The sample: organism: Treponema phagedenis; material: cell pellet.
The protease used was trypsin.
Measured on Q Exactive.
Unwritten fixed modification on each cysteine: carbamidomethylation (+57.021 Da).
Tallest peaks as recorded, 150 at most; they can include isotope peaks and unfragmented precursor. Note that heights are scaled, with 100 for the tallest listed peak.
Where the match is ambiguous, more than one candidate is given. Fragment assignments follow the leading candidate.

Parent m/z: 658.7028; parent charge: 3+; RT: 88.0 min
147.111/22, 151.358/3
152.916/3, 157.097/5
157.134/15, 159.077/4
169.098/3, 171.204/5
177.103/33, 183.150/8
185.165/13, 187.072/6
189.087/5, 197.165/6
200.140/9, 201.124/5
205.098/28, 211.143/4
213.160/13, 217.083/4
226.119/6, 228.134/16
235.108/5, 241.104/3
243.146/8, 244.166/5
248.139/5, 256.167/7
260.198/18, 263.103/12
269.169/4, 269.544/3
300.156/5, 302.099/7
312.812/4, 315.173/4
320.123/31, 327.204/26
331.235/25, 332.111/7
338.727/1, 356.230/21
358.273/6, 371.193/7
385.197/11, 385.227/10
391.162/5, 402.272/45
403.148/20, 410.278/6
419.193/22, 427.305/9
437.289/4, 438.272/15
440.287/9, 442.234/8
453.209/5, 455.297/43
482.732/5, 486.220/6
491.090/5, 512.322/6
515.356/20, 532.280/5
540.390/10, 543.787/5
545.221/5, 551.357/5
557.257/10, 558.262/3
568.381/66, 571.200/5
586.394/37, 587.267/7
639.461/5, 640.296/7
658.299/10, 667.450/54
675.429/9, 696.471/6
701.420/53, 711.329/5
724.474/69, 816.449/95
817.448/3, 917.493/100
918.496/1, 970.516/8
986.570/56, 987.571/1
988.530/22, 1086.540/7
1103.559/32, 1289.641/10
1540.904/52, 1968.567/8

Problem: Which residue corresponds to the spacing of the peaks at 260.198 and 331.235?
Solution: A residue mass of 71.037, that of alanine (A), matches the observed gap of 71.037.

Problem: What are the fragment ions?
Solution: y1 = 147.111, y2 = 260.198, y3 = 331.235, y4 = 402.272, y5 = 515.356, y6 = 586.394, y7 = 701.420, y8 = 816.449, y9 = 917.493, y10 = 988.530, y11 = 1103.559, b2 = 243.146, b3 = 356.230, b4 = 455.297, b5 = 568.381, b6 = 667.450, b7 = 724.474, b9 = 986.570, y10-H2O = 970.516, y11-NH3 = 1086.540, y13-H2O = 1289.641, b2-NH3 = 226.119, b4-H2O = 437.289, b4-NH3 = 438.272, b5-NH3 = 551.357, a4 = 427.305, a5 = 540.390, a6 = 639.461, internal-VG = 157.097, internal-DA-CO = 159.077, internal-GF-CO = 177.103, internal-IV-CO = 185.165, internal-DA = 187.072, internal-TD-CO = 189.087, internal-NI-CO = 200.140, internal-GF = 205.098, internal-IV = 213.160, internal-TD = 217.083, internal-NI = 228.134, internal-FD-CO = 235.108, internal-AIA = 256.167, internal-FD = 263.103, internal-DAI = 300.156, internal-DDA = 302.099, internal-GFD = 320.123, internal-NIV = 327.204, internal-TDD = 332.111, internal-DAIA = 371.193, internal-GFDA = 391.162, internal-DATD = 403.148, internal-VGFD = 419.193, internal-NIVI = 440.287, y8 M+1 = 817.448, y9 M+1 = 918.496, b9 M+1 = 987.571

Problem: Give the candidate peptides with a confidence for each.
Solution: KNIVIVGFDATDDAIAAIK
Match confidence: 0.99